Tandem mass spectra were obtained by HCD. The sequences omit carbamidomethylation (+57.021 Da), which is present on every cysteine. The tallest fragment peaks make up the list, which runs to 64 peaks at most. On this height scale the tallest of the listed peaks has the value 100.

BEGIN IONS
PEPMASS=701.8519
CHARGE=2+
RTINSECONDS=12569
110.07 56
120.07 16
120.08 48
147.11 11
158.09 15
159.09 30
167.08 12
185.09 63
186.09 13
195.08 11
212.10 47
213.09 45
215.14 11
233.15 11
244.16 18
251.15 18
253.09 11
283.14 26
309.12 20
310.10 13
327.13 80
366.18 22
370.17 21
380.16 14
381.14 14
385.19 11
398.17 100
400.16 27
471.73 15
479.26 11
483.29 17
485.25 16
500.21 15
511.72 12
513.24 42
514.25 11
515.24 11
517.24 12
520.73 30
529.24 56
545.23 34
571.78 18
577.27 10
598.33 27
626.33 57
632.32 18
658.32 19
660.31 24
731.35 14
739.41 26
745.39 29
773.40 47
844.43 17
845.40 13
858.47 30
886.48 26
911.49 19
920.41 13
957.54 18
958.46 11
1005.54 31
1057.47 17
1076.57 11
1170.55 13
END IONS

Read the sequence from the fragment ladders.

The 2+ precursor at m/z 701.8519 corresponds to a neutral mass of 1401.689 Da.

y series read C-terminus first; origin at water plus a proton (19.018):
y1 120.07: +101.05 = T
y2 233.15: +113.08 = L/I
y4 483.29: +250.14 = a gap (could be H + L/I, in either order)
y6 745.39: +262.10 = a gap (could be D + F, or M + M, in either order)
y7 858.47: +113.08 = L/I
y8 1005.54: +147.07 = F
y9 1076.57: +71.03 = A
Delta (MH+ - last y): 326.13 = possibly Y + Y

b ladder from the N-terminus, baseline proton = 1.007:
b2 213.09: +212.08 = a gap (could be D + P, in either order)
b3 327.13: +114.04 = N
b4 398.17: +71.04 = A
b5 545.23: +147.06 = F
b6 658.32: +113.09 = L/I
b8 920.41: +262.09 = a gap (could be D + F, or M + M, in either order)
b9 1057.47: +137.06 = H
b10 1170.55: +113.08 = L/I
From the end of the b ladder to the whole peptide (MH+, less water): 214.14 = a gap (could be L/I + T, in either order)

Combined: {212.08}NAFL{262.09}HLLT. These steps give only the mass of each gap. Each L may be isoleucine.

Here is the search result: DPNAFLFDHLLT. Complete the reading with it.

DP accounts for the 212.08 gap (calc. 212.080).
FD accounts for the 262.09 gap (calc. 262.095).
Peptide mass: 1401.693 Da (calculated).

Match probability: 99%
Fragment annotation: b4 398.17 | b3 327.13 | a2 185.09 | imm. H 110.07 | b9 2+ 529.24 | imm. F 120.08 | int. PN 212.10 | b2 213.09 | int. LFDH 513.24 | b5 545.23 | y8 1005.54 | y7 858.47 | b9-NH3 2+ 520.73 | y6 745.39 | int. FDH 400.16 | int. PNA 283.14 | int. DHL 366.18 | a4 370.17 | b3-H2O 309.12 | b6 658.32 | int. HL 251.15 | b9 1057.47 | y4 483.29 | y1 120.07 | int. NA-CO 158.09 | b4-NH3 381.14 | b4-H2O 380.16 | b3-NH3 310.10 | b8 920.41 | b10 1170.55 | int. NA 186.09 | a5 517.24 | y9 1076.57 | int. DH 253.09 | y2-H2O 215.14 | y2 233.15 | int. AFLF 479.26 | b2-H2O 195.08 | b10-NH3 2+ 577.27